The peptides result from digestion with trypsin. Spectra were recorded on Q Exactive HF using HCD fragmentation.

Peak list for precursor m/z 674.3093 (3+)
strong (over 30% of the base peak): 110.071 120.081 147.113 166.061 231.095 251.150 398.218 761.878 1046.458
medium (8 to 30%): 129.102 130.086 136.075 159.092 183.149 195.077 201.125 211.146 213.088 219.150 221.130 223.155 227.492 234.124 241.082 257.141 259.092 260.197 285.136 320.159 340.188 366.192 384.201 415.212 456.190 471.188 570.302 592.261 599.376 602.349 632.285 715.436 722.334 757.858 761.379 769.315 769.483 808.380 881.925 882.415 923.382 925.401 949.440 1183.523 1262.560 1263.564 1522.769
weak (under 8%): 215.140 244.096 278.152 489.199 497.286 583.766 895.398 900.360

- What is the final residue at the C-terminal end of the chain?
  K (lysine).

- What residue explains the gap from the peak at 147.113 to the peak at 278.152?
  A residue mass of 131.040, that of methionine (M), matches the observed gap of 131.039.

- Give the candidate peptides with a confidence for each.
  EEFTAFLHPEEFEHMK
Posterior probability: 99%

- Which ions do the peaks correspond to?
  - 110.071: Imm-H
- 120.081: Imm-F
- 129.102: y1-H2O+
- 130.086: y1-NH3+
- 147.113: y1+
- 231.095: a2+
- 241.082: b2-H2O+
- 259.092: b2+
- 278.152: y2+
- 320.159: internal-FTA
- 398.218: internal-FLH
- 415.212: y3+
- 489.199: b4-H2O+
- 592.261: y9++
- 722.334: y11++
- 757.858: y12++
- 769.315: internal-PEEFEH
- 808.380: y13++
- 881.925: y14++
- 1046.458: y8+
- 1183.523: y9+

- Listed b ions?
  b2.

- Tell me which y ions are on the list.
  y1, y2, y3, y8, y9, y11, y12, y13 and y14.

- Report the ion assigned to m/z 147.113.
  m/z 147.113: y1+, the last residue (K), charge 1+.